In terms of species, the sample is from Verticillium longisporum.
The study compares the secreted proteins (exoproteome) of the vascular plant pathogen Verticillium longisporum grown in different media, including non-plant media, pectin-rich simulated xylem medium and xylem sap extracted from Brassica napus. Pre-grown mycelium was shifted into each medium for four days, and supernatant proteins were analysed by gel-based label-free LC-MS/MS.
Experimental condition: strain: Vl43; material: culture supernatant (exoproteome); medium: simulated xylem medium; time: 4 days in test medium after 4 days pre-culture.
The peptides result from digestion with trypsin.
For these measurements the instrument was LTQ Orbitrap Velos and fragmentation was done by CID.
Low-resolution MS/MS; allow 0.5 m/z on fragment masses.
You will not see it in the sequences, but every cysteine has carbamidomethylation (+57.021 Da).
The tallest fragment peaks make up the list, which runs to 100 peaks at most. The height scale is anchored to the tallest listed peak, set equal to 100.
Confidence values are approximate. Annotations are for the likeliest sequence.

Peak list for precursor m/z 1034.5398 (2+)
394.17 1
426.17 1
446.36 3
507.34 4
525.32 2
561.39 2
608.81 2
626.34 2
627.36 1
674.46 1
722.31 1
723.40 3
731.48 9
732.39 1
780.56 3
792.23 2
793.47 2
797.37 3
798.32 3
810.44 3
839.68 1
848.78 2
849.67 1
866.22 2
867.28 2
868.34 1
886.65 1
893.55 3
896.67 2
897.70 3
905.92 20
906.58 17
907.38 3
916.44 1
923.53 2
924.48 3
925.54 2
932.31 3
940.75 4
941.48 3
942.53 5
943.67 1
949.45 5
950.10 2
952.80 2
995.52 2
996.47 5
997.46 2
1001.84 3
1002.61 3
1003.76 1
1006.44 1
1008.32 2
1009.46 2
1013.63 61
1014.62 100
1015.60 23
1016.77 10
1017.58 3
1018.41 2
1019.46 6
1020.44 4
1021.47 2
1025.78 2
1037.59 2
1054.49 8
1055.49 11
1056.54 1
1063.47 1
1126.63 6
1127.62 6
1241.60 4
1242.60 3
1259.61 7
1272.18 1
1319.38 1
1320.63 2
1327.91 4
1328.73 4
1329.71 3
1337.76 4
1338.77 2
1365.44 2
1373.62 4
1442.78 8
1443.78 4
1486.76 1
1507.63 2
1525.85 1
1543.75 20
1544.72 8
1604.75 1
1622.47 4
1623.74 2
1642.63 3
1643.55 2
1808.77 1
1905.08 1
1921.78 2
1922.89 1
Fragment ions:
y3: 446.36
y4: 561.39
y5: 674.46
y6: 731.48
y9: 1013.63
y10: 1126.63
y11: 1241.60
y13: 1442.78
y14: 1543.75
y17(2+): 905.92
y18(2+): 949.45
b10: 942.53
b11: 1055.49
b14: 1337.76
y9-NH3: 996.47
b6-H2O: 507.34
b8-NH3: 723.40
b9-NH3: 810.44
b10-H2O: 924.48
b11-H2O: 1037.59
y6 M+1: 732.39
b10 M+1: 943.67
y9-NH3 M+1: 997.46
b11 M+1: 1056.54
y11 M+1: 1242.60
b14 M+1: 1338.77
y13 M+1: 1443.78
y14 M+1: 1544.72
Peptide matches:
1. IGSPAVTNSN[Deamidated]IPGQGLDWLK (fairly confident, 85%)
2. IGSPAVTNSNIPGQ[Deamidated]GLDWLK (doubtful, 5%)
Modified residues: deamidation on N10
Elemental formula: C92H146N24O30
Mass error: +0.7 ppm
Explained intensity: 39%
Bonds covered: 11 of 19
Order taken from the database: I1-G2, P4-V6, N8-S9, P12-Q14, W18-K20